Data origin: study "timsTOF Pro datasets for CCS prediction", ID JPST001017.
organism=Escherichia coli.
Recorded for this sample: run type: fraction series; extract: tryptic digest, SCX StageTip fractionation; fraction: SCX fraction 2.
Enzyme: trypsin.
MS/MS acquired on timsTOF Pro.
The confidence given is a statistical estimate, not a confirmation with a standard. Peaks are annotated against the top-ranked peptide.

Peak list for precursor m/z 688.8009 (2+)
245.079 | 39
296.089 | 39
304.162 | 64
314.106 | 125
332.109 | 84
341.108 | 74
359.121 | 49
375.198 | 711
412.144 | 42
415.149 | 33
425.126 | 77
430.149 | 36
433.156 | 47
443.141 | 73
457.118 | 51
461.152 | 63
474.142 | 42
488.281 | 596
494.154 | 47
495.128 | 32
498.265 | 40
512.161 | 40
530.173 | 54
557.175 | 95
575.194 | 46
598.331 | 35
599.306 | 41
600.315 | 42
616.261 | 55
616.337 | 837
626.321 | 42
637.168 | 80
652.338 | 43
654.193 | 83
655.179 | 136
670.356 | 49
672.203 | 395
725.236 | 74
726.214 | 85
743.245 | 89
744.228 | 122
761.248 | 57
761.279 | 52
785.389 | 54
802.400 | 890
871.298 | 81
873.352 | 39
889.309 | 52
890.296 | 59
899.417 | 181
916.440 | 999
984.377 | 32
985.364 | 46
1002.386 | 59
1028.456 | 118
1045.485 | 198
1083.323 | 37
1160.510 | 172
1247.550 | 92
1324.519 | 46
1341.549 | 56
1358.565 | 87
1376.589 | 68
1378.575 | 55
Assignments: y2+ at 304.162 | y3+ at 375.198 | y4+ at 488.281 | y5+ at 616.337 | y7+ at 802.400 | y8+ at 916.440 | y9+ at 1045.485 | y10+ at 1160.510 | y11+ at 1247.550 | b3+ at 332.109 | b4+ at 461.152 | b5+ at 575.194 | b7+ at 761.248 | b8+ at 889.309 | b9+ at 1002.386 | y5-H2O+ at 598.331 | y5-NH3+ at 599.306 | y6-NH3+ at 670.356 | y7-NH3+ at 785.389 | y8-NH3+ at 899.417 | y9-NH3+ at 1028.456 | b4-H2O+ at 443.141 | b5-H2O+ at 557.175 | b6-H2O+ at 672.203 | b7-H2O+ at 743.245 | b7-NH3+ at 744.228 | b8-H2O+ at 871.298 | b9-H2O+ at 984.377 | b9-NH3+ at 985.364 | a4+ at 433.156 | precursor+ at 1376.589 | int(DEN-H2O) at 341.108 | int(DEN) at 359.121 | int(DEND) at 474.142
Best candidate: ESDENDAQIAER
Match probability: 99%
Molecular formula: C53H85N17O26
Mass error: +1.5 ppm
Intensity explained: 79%
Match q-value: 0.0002
Precursor neutral mass: 1375.587 Da